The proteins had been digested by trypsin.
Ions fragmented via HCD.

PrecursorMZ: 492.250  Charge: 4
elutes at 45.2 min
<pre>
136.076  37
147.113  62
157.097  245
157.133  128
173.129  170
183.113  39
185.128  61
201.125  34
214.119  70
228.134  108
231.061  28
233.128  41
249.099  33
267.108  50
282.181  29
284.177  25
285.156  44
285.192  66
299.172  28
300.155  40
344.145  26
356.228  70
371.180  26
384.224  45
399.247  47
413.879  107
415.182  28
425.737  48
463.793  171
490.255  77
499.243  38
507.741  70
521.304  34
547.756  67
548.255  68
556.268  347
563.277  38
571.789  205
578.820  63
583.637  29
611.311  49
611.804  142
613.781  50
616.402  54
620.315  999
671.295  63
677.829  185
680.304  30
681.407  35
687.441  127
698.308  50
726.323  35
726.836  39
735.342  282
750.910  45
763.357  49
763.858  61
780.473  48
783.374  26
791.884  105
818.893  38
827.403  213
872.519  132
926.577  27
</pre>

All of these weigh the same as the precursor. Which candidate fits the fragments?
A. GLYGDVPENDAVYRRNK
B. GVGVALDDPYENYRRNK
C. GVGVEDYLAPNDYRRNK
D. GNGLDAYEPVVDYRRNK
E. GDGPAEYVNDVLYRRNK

Answer: B
Counting the matched b and y ions gives 1 for A, 13 for B, 4 for C, 1 for D and 1 for E.

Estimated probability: 99%
Fragment ions: y1 at 147.113, y6^2 at 425.737, y7^2 at 490.255, y8^2 at 571.789, y9^2 at 620.315, y9^3 at 413.879, y10^2 at 677.829, y11^2 at 735.342, y12^2 at 791.884, y13^2 at 827.403, b2 at 157.097, b3 at 214.119, b5 at 384.224, y3-H2O at 399.247, y8-NH3^2 at 563.277, y9-H2O^2 at 611.311, y9-NH3^2 at 611.804, y12-NH3^2 at 783.374, y13-NH3^2 at 818.893, a5 at 356.228, internal-AL-CO at 157.133, internal-AL at 185.128, internal-GVA at 228.134, internal-DD at 231.061, internal-ALD at 300.155, internal-LDD at 344.145, internal-ALDD at 415.182, immonium Y at 136.076